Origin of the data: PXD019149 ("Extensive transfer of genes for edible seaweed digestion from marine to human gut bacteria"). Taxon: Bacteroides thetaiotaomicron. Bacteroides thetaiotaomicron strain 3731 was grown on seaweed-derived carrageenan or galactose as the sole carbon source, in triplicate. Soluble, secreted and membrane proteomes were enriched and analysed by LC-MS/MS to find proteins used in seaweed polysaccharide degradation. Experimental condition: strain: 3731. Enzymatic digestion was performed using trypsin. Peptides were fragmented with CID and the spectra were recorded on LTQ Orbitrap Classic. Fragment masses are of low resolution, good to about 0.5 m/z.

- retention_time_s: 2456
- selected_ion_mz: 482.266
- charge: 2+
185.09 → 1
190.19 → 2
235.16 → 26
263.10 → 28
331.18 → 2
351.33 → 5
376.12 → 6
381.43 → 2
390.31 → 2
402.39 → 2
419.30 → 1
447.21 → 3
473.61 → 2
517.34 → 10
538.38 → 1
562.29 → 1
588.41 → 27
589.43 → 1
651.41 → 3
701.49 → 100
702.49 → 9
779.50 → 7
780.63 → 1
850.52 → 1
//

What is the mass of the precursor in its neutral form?
In daltons, 962.517, from (m/z − 1.00728) × 2.

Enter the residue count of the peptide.
8 residues.

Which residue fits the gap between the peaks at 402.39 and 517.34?
Difference 114.95, in line with aspartate (D) (residue mass 115.03).

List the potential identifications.
YVIADNLR, near certain

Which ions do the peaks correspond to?
235.16 a2; 263.10 b2; 351.33 y6²⁺; 376.12 b3; 402.39 y3; 447.21 b4; 517.34 y4; 562.29 b5; 588.41 y5; 589.43 y5 M+1; 701.49 y6; 702.49 y6 M+1

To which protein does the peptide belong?
Uncharacterized protein (ERS852557_03837, A0A174VRU1), residues 49 to 56; it is shared, with other genes numbering 2.